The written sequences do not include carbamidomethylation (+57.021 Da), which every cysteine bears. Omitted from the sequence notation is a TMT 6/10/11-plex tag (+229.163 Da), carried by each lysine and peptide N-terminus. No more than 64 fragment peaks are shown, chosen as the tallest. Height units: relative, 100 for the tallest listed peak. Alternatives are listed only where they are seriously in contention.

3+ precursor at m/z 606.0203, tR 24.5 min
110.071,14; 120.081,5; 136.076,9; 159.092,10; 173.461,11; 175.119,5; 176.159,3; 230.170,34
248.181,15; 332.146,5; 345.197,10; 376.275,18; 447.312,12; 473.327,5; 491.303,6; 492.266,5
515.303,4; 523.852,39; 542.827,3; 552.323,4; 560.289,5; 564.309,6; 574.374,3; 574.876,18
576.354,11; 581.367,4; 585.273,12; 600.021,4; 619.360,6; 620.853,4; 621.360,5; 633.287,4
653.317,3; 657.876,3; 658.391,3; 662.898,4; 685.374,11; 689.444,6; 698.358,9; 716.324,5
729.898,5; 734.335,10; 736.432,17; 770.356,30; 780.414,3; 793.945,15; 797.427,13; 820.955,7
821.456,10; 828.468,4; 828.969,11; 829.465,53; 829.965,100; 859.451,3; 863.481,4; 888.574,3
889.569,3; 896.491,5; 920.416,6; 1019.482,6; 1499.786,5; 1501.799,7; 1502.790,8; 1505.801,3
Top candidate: DFYDKIEAK, probability 99%
Molecular formula: C76[13C]12H137N14[15N]3O23 | Calculated mass: 1815.0387 Da | Mass error: +0.2 ppm | Explained intensity: 35% | Bonds covered: 8 of 8 | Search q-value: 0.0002 | Organism: Homo sapiens | Order not fixed by the main ion series: none
Fragment assignments:
| m/z | ion |
|---|---|
| 120.081 | immonium F |
| 136.076 | immonium Y |
| 230.170 | cleaved tag |
| 345.197 | b(1) |
| 376.275 | y(1) |
| 447.312 | y(2) |
| 492.266 | b(2) |
| 523.852 | y(5)²⁺ |
| 564.309 | b(5)²⁺ |
| 576.354 | y(3) |
| 581.367 | y(6)²⁺ |
| 600.021 | prec-H2O³⁺ |
| 620.853 | b(6)²⁺ |
| 621.360 | b(6)²⁺+i |
| 662.898 | y(7)²⁺ |
| 685.374 | b(7)²⁺ |
| 689.444 | y(4) |
| 736.432 | y(8)²⁺ |
| 770.356 | b(4) |
Further peaks fit a co-eluting peptide: DCGATWVVLGHSER (3+), giving y(1) 175.119, y(5) 585.273, b(4) 633.287, y(6) 698.358, b(5) 734.335, y(7) 797.427, y(8) 896.491, b(6) 920.416, b(7) 1019.482

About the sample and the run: The specimen is from Homo sapiens. Experimental condition: material: sperm from semen; clinical group: normal. Digested with trypsin. Peptides were fragmented with HCD and the spectra were recorded on Orbitrap Fusion.